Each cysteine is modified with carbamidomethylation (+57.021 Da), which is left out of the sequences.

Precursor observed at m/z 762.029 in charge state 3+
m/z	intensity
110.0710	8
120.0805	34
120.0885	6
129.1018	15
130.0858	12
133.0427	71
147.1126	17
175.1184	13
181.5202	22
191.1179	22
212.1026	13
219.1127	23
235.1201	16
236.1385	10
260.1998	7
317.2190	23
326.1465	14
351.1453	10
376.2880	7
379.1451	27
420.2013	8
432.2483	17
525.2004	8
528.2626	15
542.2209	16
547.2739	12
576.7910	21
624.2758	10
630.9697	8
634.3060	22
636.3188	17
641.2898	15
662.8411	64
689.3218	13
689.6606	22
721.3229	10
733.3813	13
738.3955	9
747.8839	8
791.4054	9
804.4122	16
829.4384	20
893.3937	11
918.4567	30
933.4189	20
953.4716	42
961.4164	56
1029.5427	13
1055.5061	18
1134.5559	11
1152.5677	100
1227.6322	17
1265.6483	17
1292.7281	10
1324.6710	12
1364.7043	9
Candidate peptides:
  FACPNNSEVLPHNAVSDDGLK (confidence 99%)
PTMs: only the fixed ones
Calculated mass: 2283.0590 Da
Explained intensity: 64%
Backbone bonds with an ion: 15 of 20
From protein: SAG-related sequence SRS44 (SRS44, S8EZL1)
Location: 406-426
Neutral mass: 2283.065 Da
Order taken from the database: F1-A2, P4-E8
Ions assigned: 110.0710 Imm-H | 120.0805 Imm-F | 129.1018 y1-H2O | 130.0858 y1-NH3 | 133.0427 Imm-C(cam) | 147.1126 y1 | 191.1179 a2 | 212.1026 int PN | 219.1127 b2 | 235.1201 int PH | 260.1998 y2 | 317.2190 y3 | 326.1465 int PNN | 351.1453 a3 | 379.1451 b3 | 420.2013 int PHNA | 432.2483 y4 | 528.2626 y10 2+ | 542.2209 int PNNSE | 547.2739 y5 | 576.7910 y11 2+ | 634.3060 y6 | 641.2898 int PNNSEV | 733.3813 y7 | 804.4122 y8 | 918.4567 y9 | 953.4716 y18 2+ | 1055.5061 y10 | 1134.5559 y11-H2O | 1152.5677 y11 | 1265.6483 y12 | 1364.7043 y13

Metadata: The sample comes from Toxoplasma gondii ME49. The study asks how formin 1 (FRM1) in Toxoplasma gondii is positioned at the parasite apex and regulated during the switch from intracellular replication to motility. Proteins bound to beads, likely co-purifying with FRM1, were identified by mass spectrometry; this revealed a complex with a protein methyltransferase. Sample conditions: strain: ME49; extract: in-gel tryptic digest. Protein digestion was performed with trypsin. Acquired on Orbitrap Eclipse.